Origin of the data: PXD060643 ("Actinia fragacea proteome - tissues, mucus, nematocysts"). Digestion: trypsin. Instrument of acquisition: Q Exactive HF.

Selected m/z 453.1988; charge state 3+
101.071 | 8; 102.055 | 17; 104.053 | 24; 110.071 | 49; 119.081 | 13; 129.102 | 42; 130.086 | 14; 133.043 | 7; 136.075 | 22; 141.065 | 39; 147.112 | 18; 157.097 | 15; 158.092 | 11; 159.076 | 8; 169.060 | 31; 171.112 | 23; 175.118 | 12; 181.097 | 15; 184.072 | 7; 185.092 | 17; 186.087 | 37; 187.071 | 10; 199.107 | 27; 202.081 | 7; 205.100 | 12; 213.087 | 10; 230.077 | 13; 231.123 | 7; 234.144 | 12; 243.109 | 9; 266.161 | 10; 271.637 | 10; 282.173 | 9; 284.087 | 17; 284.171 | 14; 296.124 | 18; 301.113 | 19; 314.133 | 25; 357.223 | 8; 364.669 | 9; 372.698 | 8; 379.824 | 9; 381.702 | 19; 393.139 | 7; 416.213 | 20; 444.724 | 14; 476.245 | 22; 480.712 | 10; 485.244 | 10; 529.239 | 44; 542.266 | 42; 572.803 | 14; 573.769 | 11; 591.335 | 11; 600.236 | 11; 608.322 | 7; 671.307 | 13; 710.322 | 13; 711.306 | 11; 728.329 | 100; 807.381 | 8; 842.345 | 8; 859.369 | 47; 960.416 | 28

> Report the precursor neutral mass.
Computed: 1356.575 Da. Method: (m/z − 1.00728) × 3.

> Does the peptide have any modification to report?
None to report.

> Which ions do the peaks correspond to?
y7 at 728.329, imm(H) at 110.071, y8 at 859.369, y10^2 at 529.239, y1-H2O at 129.102, y5 at 542.266, b2 at 186.087, b2-NH3 at 169.060, y9 at 960.416, int(PT) at 199.107, int(DPT) at 314.133, imm(M) at 104.053, int(PT-CO) at 171.112, b3 at 301.113, y1 at 147.112, int(DPT-H2O) at 296.124, b3-NH3 at 284.087, imm(E) at 102.055, int(DP-CO) at 185.092, int(PT-H2O) at 181.097, y2 at 284.171, y1-NH3 at 130.086, int(ND) at 230.077, y7-H2O at 710.322, y6 at 671.307, a2 at 158.092, y7-NH3 at 711.306, y2-H2O at 266.161, y9^2 at 480.712, int(GE) at 187.071, int(DP) at 213.087, y4 at 485.244, y5^2 at 271.637, y7^2 at 364.669, y8-NH3 at 842.345, int(GE-CO) at 159.076, int(SN) at 202.081, int(SN-H2O) at 184.072

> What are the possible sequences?
ANDPTMGEGSNHK
Confidence: secure, 99%

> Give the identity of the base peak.
The peak at m/z 728.329 is assigned to y7, which represents the last 7 residues (GEGSNHK), charge 1+.